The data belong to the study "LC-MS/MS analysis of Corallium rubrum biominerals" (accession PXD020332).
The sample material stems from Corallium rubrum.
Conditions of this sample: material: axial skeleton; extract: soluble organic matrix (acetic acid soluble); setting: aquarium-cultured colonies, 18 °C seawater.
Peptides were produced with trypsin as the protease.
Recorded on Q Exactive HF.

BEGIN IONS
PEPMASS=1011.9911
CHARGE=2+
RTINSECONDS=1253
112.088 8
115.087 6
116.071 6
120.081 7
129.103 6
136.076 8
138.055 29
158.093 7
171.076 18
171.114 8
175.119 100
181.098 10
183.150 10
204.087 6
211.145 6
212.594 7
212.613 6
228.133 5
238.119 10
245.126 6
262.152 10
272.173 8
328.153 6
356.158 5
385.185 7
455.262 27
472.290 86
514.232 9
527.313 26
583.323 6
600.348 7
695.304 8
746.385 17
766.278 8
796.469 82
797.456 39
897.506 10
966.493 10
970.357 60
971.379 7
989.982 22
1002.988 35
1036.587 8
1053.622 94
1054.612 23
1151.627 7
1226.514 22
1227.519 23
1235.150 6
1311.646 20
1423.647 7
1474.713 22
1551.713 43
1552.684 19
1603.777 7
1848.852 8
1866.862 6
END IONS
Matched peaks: y1 +R at 175.119; y2 +S at 262.152; y4 +PI at 472.290; y5 +Q at 600.348; y7 +PV at 796.469; y9 +TR at 1053.622; y9(2+) at 527.313; y12(2+) +YC(cam)N(deam) at 746.385; b6 at 695.304; b8 +C(cam)N(deam) at 970.357; b10 +TR at 1227.519; b12 +PV at 1423.647; b13 +Q at 1551.713; b16 +PIS at 1848.852; y1-17 at 158.093; y2-17 at 245.126; y4-17 at 455.262; y5-17 at 583.323; y9-17 at 1036.587; y10-17 at 1151.627; y11-17 at 1311.646; y12-17 at 1474.713; y13-17 at 1603.777; b4-18 at 385.185; b5-18 at 514.232; precursor-18(2+) at 1002.988; internal PI-28 at 183.150; internal PI at 211.145; internal VQ at 228.133; internal PTE at 328.153; internal PTEYC(cam)N(deam) at 766.278; immonium R-17 at 112.088; immonium F at 120.081; immonium Y at 136.076
Ranking: {"FGPTEYC(cam)N(deam)TRPVQPISR": "near certain"}
Modified residues: carbamidomethylation on C7 and deamidation on N8
Molecular formula: C88H135N25O28S
Theoretical neutral mass: 2021.9629 Da
Intensity explained: 73%
Protein: Scleritin (I1VRM5)